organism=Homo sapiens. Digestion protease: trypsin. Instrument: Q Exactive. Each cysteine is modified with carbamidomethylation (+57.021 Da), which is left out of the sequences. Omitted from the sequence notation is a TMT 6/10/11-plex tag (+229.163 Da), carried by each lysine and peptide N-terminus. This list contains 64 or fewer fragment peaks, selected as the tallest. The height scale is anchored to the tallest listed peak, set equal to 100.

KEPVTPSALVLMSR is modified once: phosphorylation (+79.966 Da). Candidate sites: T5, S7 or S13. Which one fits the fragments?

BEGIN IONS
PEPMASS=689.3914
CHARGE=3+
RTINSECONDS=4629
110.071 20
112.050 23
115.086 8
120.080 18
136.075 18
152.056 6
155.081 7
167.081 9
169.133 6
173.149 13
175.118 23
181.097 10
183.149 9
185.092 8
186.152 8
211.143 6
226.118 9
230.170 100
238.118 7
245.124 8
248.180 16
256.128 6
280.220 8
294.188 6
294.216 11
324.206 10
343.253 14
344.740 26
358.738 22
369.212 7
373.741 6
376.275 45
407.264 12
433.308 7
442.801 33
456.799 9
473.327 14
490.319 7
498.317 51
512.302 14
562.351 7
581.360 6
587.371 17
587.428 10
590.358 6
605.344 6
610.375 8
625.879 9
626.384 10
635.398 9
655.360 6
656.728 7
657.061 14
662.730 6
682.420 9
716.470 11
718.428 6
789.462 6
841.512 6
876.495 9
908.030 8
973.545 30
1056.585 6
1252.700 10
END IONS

The assignment to T5 agrees with y8 at 876.495 and y9 at 973.545, while the assignment to S7 does not. Supporting ion data: y5 at 605.344, y8 at 876.495 and y9 at 973.545. Fit: T5, not S13. The modification is assigned to T5: KEPVT[Phospho]PSALVLMSR.

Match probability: 90%
Fragment matches: 175.118 (y1), 230.170 (whole tag), 238.118 (internal PSA-18), 245.124 (y2-17), 256.128 (internal PSA), 294.216 (b1(2+)), 358.738 (b2(2+)), 369.212 (internal PSAL), 407.264 (b3(2+)), 456.799 (b4(2+)), 498.317 (b5-98(2+)), 581.360 (internal PSALVL), 587.428 (b1), 590.358 (b7-98(2+)), 605.344 (y5), 625.879 (b8-98(2+)), 626.384 (b8-98(2+) isotope), 656.728 (precursor-98(3+)), 657.061 (precursor-98(3+) isotope), 682.420 (b9-98(2+)), 716.470 (b2), 718.428 (y6), 789.462 (y7), 876.495 (y8), 973.545 (y9), 1056.585 (y10-98), 1252.700 (y12-98)